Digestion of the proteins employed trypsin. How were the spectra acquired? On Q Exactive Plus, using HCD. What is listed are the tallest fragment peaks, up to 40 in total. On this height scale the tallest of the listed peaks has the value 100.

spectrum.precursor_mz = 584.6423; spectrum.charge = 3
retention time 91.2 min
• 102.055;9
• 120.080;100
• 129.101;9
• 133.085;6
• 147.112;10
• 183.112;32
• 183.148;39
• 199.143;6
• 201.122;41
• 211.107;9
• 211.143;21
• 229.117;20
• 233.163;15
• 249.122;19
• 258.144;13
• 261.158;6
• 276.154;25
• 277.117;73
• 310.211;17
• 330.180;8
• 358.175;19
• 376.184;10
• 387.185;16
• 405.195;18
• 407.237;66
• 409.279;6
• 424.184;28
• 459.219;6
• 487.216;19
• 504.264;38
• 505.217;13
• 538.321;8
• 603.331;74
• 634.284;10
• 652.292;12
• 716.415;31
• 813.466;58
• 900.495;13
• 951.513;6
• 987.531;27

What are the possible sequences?
- EVFEFLSSPIVVEEK [very strong]

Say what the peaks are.
y_1 +K (147.112) | y_2 +E (276.154) | y_3 +E (405.195) | y_4 +V (504.264) | y_5 +V (603.331) | y_6 +I (716.415) | y_7 +P (813.466) | y_7^2 (407.237) | y_8 +S (900.495) | y_9 +S (987.531) | b_2 +EV (229.117) | b_3 +F (376.184) | b_5 +EF (652.292) | y_1-H2O (129.101) | y_2-H2O (258.144) | y_3-H2O (387.185) | b_2-H2O (211.107) | b_3-H2O (358.175) | b_4-H2O (487.216) | b_5-H2O (634.284) | a_1 (102.055) | a_2 (201.122) | int. PI-CO (183.148) | int. VV (199.143) | int. PI (211.143) | int. FL-CO (233.163) | int. FE-CO (249.122) | int. FL (261.158) | int. FE (277.117) | int. PIV (310.211) | int. PIVV (409.279) | int. FEF (424.184) | int. PIVVE (538.321) | imm. F (120.080)

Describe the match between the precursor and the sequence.
Error in ppm: +1.2 (calculated m/z 584.6416).

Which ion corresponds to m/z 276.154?
m/z 276.154 is y_2: the last 2 residues (EK), charge 1+.